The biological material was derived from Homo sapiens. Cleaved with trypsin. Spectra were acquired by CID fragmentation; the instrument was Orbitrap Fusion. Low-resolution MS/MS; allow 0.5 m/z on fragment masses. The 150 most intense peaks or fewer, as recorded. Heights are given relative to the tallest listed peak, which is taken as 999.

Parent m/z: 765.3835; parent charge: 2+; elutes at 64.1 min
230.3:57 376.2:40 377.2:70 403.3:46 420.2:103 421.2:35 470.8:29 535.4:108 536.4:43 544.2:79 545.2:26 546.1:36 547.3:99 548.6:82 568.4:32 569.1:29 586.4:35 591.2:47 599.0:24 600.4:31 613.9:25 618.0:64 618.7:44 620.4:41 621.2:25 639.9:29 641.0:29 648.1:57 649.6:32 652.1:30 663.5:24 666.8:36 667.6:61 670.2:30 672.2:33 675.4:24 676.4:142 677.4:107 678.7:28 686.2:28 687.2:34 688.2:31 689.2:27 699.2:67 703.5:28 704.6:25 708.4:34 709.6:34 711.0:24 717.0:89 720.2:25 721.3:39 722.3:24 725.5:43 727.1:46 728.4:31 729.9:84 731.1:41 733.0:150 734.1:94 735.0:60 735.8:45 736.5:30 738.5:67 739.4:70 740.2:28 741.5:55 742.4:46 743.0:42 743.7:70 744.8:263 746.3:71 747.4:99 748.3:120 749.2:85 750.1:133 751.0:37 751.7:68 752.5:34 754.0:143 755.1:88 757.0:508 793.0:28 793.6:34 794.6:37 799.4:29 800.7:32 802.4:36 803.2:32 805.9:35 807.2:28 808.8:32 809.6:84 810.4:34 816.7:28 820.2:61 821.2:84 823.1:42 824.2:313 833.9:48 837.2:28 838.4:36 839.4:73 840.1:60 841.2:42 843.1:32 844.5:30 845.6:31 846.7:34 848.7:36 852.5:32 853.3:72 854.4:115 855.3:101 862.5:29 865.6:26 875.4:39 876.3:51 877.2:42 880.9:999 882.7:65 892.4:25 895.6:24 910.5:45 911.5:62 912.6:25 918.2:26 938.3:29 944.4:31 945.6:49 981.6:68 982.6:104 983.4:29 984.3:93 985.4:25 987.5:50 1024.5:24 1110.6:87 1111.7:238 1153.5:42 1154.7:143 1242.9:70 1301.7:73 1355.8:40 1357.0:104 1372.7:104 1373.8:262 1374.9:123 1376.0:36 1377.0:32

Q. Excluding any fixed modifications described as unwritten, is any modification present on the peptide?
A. Yes, the peptide carries a TMT 6/10/11-plex tag on the N-terminus and acetylation on K2.

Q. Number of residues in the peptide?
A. Peptide length = 10 residues.

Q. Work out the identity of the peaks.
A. {"420.2": "y(3)", "854.4": "y(7)", "1153.5": "y(9)", "377.2": "b(1)", "547.3": "b(2)", "676.4": "b(3)", "910.5": "b(5)", "981.6": "b(6)", "1110.6": "b(7)", "1355.8": "b(9)", "746.3": "b(4)-NH3", "421.2": "y(3) 13C"}

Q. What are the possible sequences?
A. [TMT6plex]-FK[Acetyl]ESFAEMNR
ID confidence: very high, 98%
Alternative assignments: nothing close

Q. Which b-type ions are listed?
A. b1, b2, b3, b5, b6, b7 and b9.

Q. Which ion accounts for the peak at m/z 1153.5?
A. mz=1153.5; ion=y(9); description=the last 9 residues (KESFAEMNR), charge 1+

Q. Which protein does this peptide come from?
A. Cytochrome c oxidase subunit 4 isoform 1, mitochondrial (COX4I1, P13073), residues 86 to 95.

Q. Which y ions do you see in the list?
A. y3, y7 and y9.